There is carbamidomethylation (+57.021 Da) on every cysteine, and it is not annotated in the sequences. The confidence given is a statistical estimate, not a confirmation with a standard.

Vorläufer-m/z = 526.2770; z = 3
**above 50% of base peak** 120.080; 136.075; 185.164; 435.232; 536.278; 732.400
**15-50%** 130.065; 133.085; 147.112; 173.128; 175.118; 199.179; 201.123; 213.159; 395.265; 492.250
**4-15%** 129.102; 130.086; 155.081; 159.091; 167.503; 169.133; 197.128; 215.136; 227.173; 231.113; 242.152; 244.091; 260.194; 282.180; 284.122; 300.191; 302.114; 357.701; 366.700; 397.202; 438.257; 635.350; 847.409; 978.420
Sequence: IVSLMWDPVTPYR
Est. probability: 99%
Modifications: none
Molecular formula: C74H113N17O19S
Calculated mass: 1575.8119 Da
Error: -1.8 ppm
Explained intensity: 62%
Protein: Elongator complex protein 1 (ELP1, O95163)
Organism: Homo sapiens
Measured neutral mass: 1575.809 Da
Order not shown by the fragments: I1-V2, L4-D7, P11-Y12
Fragment annotation: y1 175.12 | y3 435.23 | y4 536.28 | y5 635.35 | y6 732.40 | y6++ 366.70 | b2 213.16 | b3 300.19 | y6-H2O++ 357.70 | b3-H2O 282.18 | b4-H2O 395.27 | a2 185.16 | int. PV-CO 169.13 | int. SL-CO 173.13 | int. PV 197.13 | int. SL 201.12 | int. WD 302.11 | immonium Y 136.08 | immonium W 159.09

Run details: Source organism: Homo sapiens. Conditions of this sample: run type: fraction series; strain: HEK293; material: cells; dose: 1 mg peptide; fraction: 03. The digest was prepared with trypsin. The fragmentation method was HCD.